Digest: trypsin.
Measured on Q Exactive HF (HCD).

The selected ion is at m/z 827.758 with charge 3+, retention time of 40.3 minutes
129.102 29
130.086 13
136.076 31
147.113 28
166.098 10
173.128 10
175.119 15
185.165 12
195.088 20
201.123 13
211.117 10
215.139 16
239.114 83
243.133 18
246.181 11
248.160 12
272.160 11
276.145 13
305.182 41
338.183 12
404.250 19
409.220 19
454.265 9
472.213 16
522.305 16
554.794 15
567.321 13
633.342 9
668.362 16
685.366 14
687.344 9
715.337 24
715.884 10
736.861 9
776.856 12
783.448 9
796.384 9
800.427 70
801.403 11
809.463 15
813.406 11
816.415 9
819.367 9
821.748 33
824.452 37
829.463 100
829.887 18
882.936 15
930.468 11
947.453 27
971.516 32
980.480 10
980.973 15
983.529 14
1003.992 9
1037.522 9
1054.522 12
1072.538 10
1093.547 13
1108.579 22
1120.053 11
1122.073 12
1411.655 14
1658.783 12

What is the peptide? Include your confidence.
1) HTVALSTIGESNYHFGVTYVGTK (99%)

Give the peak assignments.
147.11: y_1, 248.16: y_2, 305.18: y_3, 404.25: y_4, 668.36: y_6, 824.45: y_8, 971.52: y_9, 1108.58: y_10, 554.79: y_10²⁺, 736.86: y_13²⁺, 1658.78: y_15, 980.48: y_18²⁺, 1072.54: y_20²⁺, 1122.07: y_21²⁺, 239.11: b_2, 338.18: b_3, 409.22: b_4, 522.31: b_5, 687.34: b_13²⁺, 129.10: y_1-H2O, 130.09: y_1-NH3, 211.12: a_2, 821.75: precursor-H2O³⁺, 173.13: internal TV-CO, 201.12: internal TV, 215.14: internal TI, 272.16: internal TVA, 136.08: imm(Y)

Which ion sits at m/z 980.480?
m/z: 980.480 | Ion: y_18²⁺ | Description: the last 18 residues (STIGESNYHFGVTYVGTK), charge 2+